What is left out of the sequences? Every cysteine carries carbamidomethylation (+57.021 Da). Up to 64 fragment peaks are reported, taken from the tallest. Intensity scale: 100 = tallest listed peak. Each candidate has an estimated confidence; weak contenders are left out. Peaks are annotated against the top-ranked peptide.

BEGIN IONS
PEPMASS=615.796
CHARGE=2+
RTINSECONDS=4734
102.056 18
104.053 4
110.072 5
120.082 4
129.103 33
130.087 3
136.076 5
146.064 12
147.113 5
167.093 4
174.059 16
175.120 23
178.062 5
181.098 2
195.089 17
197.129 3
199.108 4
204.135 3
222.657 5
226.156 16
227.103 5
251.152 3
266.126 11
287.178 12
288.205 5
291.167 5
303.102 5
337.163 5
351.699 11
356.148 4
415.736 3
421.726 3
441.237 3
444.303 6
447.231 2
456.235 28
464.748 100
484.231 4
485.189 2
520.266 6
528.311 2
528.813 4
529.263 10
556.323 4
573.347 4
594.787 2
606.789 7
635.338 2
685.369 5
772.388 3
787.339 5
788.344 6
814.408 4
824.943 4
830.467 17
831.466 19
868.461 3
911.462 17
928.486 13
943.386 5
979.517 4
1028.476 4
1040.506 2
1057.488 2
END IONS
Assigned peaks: 175.120 y1 +R, 288.205 y2 +I, 444.303 y3 +R, 573.347 y4 +E, 287.178 y4++, 351.699 y5++ +E, 928.486 y7 +PE, 464.748 y7++, 529.263 y8++ +E, 174.059 b1 +[+42.0106]-M, 303.102 b2 +E, 943.386 b7, 556.323 y4-NH3, 685.369 y5-NH3, 814.408 y6-NH3, 911.462 y7-NH3, 456.235 y7-NH3++, 1040.506 y8-NH3, 520.266 y8-H2O++, 146.064 a1, 606.789 p-H2O++, 199.108 internal EP-CO, 227.103 internal EP, 356.148 internal EPE, 485.189 internal EPEE, 102.056 E immonium, 104.053 M immonium
Best candidate: [+42.0106]-MEPEEERIR
Probability: 99%
PTMs: acetylation on the N-terminus
Calculated mass: 1229.5710 Da
Intensity explained: 59%
Protein's organism: Homo sapiens
Measured neutral mass: 1229.577 Da
Stretches of unproven order: P3-E4

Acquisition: Sample origin: Homo sapiens. Experimental condition: material: colorectal tissue, microdissected cells (FFPE); clinical group: adenoma. The protease here was trypsin. The fragmentation method was HCD.